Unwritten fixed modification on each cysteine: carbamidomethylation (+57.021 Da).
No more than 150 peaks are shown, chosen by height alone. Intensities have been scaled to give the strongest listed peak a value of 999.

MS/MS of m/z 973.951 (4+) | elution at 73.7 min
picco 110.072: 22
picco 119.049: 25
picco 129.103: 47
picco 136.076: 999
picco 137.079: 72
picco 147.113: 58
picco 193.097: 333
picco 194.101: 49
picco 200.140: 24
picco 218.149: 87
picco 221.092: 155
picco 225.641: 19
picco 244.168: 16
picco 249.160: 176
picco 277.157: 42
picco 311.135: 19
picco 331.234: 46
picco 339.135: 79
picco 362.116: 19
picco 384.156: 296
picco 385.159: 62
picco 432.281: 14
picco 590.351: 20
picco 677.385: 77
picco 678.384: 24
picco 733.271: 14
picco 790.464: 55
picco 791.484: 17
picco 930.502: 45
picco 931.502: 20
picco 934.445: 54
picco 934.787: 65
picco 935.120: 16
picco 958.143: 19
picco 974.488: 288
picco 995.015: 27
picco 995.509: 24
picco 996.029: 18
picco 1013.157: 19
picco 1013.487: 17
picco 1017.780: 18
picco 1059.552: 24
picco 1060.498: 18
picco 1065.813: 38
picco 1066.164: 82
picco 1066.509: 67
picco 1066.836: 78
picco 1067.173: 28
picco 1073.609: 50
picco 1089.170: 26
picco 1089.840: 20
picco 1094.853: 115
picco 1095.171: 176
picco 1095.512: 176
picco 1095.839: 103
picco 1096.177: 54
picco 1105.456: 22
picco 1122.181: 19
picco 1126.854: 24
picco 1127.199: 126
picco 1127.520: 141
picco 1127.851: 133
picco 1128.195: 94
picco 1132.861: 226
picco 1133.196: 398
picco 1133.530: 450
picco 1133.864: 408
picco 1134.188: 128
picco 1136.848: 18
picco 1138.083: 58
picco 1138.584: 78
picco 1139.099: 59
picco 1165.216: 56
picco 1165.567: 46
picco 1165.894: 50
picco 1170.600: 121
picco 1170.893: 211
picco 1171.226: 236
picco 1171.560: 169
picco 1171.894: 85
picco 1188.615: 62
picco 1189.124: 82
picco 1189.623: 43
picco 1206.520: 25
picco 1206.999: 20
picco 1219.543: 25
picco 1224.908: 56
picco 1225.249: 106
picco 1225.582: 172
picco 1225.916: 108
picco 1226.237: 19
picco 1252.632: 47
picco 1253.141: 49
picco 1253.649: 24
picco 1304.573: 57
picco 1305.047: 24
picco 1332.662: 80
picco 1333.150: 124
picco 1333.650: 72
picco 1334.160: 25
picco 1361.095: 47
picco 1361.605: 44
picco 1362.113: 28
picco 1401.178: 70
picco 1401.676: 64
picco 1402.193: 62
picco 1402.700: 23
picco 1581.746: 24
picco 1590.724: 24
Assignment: GYYINSCYAHCQTGTQETWLRDDSPVLSGTTIAK (99%)
Elemental formula: C168H254N46O57S2
Monoisotopic mass: 3891.7832 Da
Share of listed intensity explained: 60%
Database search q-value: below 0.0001
Species: Solanum lycopersicum
Neutral mass: 3891.775 Da
Annotated peaks: 110.072: imm H; 129.103: y1-H2O; 136.076: imm Y; 137.079: imm Y 13C; 147.113: y1; 193.097: a2; 194.101: a2 13C; 200.140: y2-H2O; 218.149: y2; 221.092: b2; 249.160: internal-YI-CO; 277.157: internal-YI; 331.234: y3; 362.116: internal-NSC; 384.156: b3; 385.159: b3 13C; 432.281: y4; 590.351: y6; 677.385: y7; 678.384: y7 13C; 790.464: y8; 930.502: y17++; 934.445: y25+++; 934.787: y25+++ 13C; 935.120: y25+++ 13C2; 958.143: y26+++; 995.015: y18++; 995.509: y18++ 13C; 1065.813: y28+++; 1073.609: y11; 1094.853: y29+++; 1132.861: y30+++; 1133.196: y30+++ 13C; 1133.530: y30+++ 13C2; 1133.864: y30+++ 13C3; 1138.083: y21++; 1138.584: y21++ 13C; 1188.615: y22++; 1189.124: y22++ 13C; 1189.623: y22++ 13C2; 1224.908: y32+++; 1225.249: y32+++ 13C; 1225.582: y32+++ 13C2; 1225.916: y32+++ 13C3; 1252.632: y23++; 1253.141: y23++ 13C; 1253.649: y23++ 13C2; 1332.662: y24++; 1401.178: y25++; 1401.676: y25++ 13C

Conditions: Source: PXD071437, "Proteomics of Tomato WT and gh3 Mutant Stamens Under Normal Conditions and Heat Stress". Material from Solanum lycopersicum was analysed. Sample conditions: strain: Micro-Tom; material: stamens from 10 mm floral buds. Digestion protease: trypsin. Spectra were acquired on Q Exactive.